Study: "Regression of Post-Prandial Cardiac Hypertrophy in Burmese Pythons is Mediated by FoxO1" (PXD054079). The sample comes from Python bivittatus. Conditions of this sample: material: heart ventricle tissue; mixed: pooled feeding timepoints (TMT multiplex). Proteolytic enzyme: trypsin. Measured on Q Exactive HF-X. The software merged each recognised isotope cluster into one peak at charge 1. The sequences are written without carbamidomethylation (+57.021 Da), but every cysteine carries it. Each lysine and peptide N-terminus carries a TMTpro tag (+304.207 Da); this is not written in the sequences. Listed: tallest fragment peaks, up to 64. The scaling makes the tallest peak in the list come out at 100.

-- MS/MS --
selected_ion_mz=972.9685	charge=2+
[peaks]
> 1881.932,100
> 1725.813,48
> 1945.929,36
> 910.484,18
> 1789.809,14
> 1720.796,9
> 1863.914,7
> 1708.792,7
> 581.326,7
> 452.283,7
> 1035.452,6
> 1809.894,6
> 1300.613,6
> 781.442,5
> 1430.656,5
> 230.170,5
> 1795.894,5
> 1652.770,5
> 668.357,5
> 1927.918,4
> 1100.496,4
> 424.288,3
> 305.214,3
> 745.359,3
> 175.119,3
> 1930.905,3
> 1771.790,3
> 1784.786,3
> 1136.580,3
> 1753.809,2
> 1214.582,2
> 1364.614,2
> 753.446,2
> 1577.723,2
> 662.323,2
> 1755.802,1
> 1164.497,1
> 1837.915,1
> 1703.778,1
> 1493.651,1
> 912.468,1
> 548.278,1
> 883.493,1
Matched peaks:
* 175.119 = y1+
* 305.214 = tag ion
* 424.288 = a1+
* 452.283 = b1+
* 548.278 = y5+
* 581.326 = b2+
* 662.323 = y6+
* 668.357 = b3+
* 745.359 = y7-CH4SO+
* 753.446 = a4+
* 781.442 = b4+
* 910.484 = b5+
* 1035.452 = y9+
* 1100.496 = y10-CH4SO+
* 1136.580 = b7+
* 1164.497 = y10+
* 1300.613 = y12-CH4SO+
* 1364.614 = y12+
* 1493.651 = y13+
Proposed peptide: FESLEPEM[Oxidation]NSQASR
Estimated probability: 0.99
Could also be: none found
Formula: C75[13C]7H130N20[15N]2O30S
Calculated mass: 1943.9219 Da
Precursor error: +0.3 ppm
Share of listed intensity explained: 23%
Cleavages seen: 9 of 13
Protein: Spectrin beta chain (LOC103066834, A0A9F2N7W4)
Position in protein: 891-904
Measured neutral mass: 1943.922 Da
Order taken from the database: P6-E7, S10-S13